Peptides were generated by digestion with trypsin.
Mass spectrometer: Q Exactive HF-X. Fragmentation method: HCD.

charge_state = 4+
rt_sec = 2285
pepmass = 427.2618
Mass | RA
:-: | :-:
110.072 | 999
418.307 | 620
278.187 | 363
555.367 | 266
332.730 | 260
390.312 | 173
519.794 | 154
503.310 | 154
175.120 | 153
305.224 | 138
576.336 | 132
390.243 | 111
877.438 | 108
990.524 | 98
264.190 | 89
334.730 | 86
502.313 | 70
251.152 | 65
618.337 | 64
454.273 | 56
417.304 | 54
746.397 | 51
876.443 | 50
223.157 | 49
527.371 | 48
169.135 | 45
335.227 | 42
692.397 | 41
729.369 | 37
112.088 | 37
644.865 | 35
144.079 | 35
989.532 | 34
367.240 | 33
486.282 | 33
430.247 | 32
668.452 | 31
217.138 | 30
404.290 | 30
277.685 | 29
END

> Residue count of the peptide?
Length: 9 residues.

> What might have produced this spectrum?
(tmtpro)-IHLMQN(deam)GK(tmtpro)R, firm, 98%

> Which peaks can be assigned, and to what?
H immonium (110.072), b1 (418.307), b2 2+ (278.187), b2 (555.367), y3 2+ (332.730), a1 (390.312), y6 2+ (519.794), y1 (175.120), y7 2+ (576.336), y4 2+ (390.243), b3 2+ (334.730), internal HL (251.152), y5 2+ (454.273), internal HL-CO (223.157), a2 (527.371), R-NH3 immonium (112.088), y8 2+ (644.865), y8 3+ (430.247), b3 (668.452)

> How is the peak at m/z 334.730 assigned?
m/z 334.730 is due to b3 2+, that is, the first 3 residues (IHL), charge 2+.

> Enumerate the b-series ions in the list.
b1, b2 and b3.